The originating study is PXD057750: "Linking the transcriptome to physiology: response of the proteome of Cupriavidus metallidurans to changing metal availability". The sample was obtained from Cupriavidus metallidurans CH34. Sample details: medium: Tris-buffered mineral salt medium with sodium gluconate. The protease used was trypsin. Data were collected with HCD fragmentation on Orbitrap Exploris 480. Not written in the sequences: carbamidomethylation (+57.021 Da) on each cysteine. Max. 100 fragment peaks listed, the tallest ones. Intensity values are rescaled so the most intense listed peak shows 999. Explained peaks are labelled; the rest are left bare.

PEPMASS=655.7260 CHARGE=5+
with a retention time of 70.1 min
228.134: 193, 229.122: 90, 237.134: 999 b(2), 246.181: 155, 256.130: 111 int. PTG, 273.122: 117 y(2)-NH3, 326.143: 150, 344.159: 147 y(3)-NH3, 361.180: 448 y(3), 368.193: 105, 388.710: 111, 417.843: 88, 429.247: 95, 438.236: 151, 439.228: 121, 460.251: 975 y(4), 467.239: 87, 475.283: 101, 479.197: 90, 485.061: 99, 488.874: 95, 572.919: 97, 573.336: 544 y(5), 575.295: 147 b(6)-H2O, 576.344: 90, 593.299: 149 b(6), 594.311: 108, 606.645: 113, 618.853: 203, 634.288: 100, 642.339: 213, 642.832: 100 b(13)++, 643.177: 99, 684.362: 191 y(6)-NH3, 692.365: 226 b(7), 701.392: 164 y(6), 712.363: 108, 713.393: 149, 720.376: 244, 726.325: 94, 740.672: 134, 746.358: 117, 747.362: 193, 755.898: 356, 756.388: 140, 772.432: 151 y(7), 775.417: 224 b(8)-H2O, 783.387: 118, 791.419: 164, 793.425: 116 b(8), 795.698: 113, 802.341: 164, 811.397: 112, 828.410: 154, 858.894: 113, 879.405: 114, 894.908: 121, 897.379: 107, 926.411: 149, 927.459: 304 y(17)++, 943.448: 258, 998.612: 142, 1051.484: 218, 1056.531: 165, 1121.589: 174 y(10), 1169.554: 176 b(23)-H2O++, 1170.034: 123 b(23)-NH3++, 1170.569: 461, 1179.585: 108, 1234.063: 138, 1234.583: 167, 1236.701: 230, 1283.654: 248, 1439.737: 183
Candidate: VHPTGTVTVFTGSHSHGQGHETTFAQIVADR [90%]
Monoisotopic mass: 3273.5915 Da
Mass error: +0.6 ppm
Matched intensity: 41%
Source protein: Carbon-monoxide dehydrogenase, large subunt (coxL, Q1LRH6)
Residues: 491-521
Species: Cupriavidus metallidurans